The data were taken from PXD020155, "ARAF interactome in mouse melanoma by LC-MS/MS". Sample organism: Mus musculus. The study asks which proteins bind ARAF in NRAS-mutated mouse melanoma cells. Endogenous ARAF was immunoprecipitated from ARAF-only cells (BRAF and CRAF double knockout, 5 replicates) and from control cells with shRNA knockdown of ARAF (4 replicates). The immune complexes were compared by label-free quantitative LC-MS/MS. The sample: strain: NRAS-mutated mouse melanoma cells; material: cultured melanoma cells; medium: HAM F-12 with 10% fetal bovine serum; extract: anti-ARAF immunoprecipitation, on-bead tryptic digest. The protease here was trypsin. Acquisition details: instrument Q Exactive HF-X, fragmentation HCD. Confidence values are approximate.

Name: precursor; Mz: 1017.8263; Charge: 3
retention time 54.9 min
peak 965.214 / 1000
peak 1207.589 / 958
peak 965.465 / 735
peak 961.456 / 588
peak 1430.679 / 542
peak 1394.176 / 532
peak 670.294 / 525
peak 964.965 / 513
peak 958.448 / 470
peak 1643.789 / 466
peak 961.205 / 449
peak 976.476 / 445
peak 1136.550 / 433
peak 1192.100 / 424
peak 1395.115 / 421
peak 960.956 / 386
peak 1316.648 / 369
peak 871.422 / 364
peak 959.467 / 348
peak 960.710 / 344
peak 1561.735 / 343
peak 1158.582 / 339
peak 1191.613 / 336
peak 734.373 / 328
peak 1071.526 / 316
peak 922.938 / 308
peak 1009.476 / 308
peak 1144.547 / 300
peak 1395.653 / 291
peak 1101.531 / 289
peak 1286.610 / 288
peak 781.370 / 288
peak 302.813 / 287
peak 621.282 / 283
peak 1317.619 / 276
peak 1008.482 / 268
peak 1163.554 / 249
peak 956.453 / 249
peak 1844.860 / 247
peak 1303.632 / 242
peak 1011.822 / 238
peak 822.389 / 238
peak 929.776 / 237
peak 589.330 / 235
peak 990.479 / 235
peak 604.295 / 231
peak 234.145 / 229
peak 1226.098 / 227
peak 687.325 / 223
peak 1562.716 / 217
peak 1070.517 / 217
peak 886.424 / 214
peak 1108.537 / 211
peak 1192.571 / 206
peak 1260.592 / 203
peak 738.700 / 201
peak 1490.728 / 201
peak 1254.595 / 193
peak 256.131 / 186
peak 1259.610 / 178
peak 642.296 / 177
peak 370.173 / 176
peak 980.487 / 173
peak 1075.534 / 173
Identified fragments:
| m/z | ion |
|---|---|
| 234.145 | y2 |
| 621.282 | y6 |
| 734.373 | y7 |
| 871.422 | y8 |
| 958.448 | y9 |
| 1071.526 | y10 |
| 1158.582 | y11 |
| 1259.610 | y12 |
| 1316.648 | y13 |
| 1430.679 | y14 |
| 1561.735 | y15 |
| 781.370 | y15 2+ |
| 1844.860 | y18 |
| 922.938 | y18 2+ |
| 1191.613 | y23 2+ |
| 670.294 | b6 |
| 1008.482 | b9 |
| 1136.550 | b10 |
| 1207.589 | b11 |
| 604.295 | b11 2+ |
| 1490.728 | b14 |
| 1643.789 | y16-NH3 |
| 822.389 | y16-NH3 2+ |
| 1070.517 | y21-NH3 2+ |
| 990.479 | b9-H2O |
| 1286.610 | b12-H2O |
| 687.325 | b13-H2O 2+ |
| 642.296 | a6 |
| 980.487 | a9 |
| 1011.822 | precursor-H2O 3+ |
Peptide: VSTMNHPQIQAPSVMNGTSLSHLSNGESK, confident
Molecular formula: C126H207N39O45S2
Theoretical neutral mass: 3050.4550 Da
Explained intensity: 46%
Bonds covered: 15 of 28
Source protein: Trinucleotide repeat-containing gene 6A protein (Tnrc6a, Q3UHK8)
Observed mass: 3050.457 Da
Stretches of unproven order: V1-H6, P7-I9, P12-V14, S24-E27, S28-K29